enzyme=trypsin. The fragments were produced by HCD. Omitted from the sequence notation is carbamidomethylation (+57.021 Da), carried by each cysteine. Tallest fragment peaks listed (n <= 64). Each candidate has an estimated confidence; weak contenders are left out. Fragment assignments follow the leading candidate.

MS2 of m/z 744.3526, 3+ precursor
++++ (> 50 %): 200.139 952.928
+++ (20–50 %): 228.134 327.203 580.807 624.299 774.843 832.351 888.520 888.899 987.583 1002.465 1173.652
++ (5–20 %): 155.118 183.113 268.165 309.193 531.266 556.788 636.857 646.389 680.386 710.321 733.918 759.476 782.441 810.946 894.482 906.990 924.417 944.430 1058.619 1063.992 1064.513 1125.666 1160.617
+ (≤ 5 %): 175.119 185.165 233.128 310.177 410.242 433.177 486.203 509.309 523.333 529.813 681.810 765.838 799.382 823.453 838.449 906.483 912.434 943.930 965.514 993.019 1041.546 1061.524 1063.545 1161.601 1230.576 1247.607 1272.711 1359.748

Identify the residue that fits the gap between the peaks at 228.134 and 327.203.
Gap 99.069: valine (V), residue mass 99.068.

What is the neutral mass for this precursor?
A neutral mass of 2230.036 Da follows from (m/z − 1.00728) × 3.

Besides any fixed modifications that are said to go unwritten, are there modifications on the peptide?
None to report.

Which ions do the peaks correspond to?
175.119: y1, 200.139: a2, 228.134: b2, 309.193: b3-H2O, 310.177: b3-NH3, 327.203: b3, 531.266: y11(2+), 624.299: y13(2+), 681.810: y14(2+), 710.321: y15(2+), 765.838: y16-H2O(2+), 774.843: y16(2+), 832.351: y17(2+), 888.899: y18(2+), 924.417: y19(2+), 943.930: y20-H2O(2+), 944.430: y20-H2O(2+) 13C, 952.928: y20(2+), 1002.465: y21(2+), 1061.524: y11

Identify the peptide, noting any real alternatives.
NLVGALDEGDGESAAGSGGGRWR (very high, 99%)

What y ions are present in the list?
y1, y11, y13, y14, y15, y16, y17, y18, y19, y20 and y21.

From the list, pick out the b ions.
b2 and b3.